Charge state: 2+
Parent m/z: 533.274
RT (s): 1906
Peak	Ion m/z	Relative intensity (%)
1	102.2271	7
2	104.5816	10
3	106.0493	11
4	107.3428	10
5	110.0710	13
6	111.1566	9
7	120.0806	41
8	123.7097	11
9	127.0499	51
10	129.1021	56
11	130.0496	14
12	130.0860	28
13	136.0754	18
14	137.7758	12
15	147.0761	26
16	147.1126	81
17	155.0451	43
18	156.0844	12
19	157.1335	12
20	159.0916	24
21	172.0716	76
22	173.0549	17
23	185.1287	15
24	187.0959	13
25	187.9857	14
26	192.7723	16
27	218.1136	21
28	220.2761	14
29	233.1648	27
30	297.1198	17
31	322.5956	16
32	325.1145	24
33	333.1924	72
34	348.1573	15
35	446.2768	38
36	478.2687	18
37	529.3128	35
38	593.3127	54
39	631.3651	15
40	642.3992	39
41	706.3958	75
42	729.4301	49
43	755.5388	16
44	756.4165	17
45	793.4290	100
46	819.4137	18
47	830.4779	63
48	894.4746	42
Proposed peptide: GNTSLM(+15.99)LWK
Est. probability: 0.99
Modified residues: oxidation on M6; Calculated monoisotopic mass: 1064.5325 Da; Bonds covered: 7 of 8; From protein: Fumarylacetoacetate (FAA) hydrolase (Fjoh_4986, A5F9Y5); Species: Flavobacterium johnsoniae; Observed mass: 1064.533 Da; Stretches of unproven order: G1-N2
Interpreted peaks: y6 (793.4290), y1 (147.1126), b2 (172.0716), y5 (706.3958), y2 (333.1924), y7-CH4SO (830.4779), y1-H2O (129.1021), y4 (593.3127), y6-CH4SO (729.4301), b2-NH3 (155.0451), y7 (894.4746), y5-CH4SO (642.3992), y3 (446.2768), y4-CH4SO (529.3128), y1-NH3 (130.0860), imm(W) (159.0916), int. SLM(+15.99) (348.1573)

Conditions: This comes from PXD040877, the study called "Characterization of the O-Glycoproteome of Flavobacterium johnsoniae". The sample was prepared from Flavobacterium johnsoniae UW101. The sample: strain: UW101; extract: SDS-PAGE gel bands, trypsin digest. Protease used: trypsin. The peptides were measured on Orbitrap Fusion Lumos.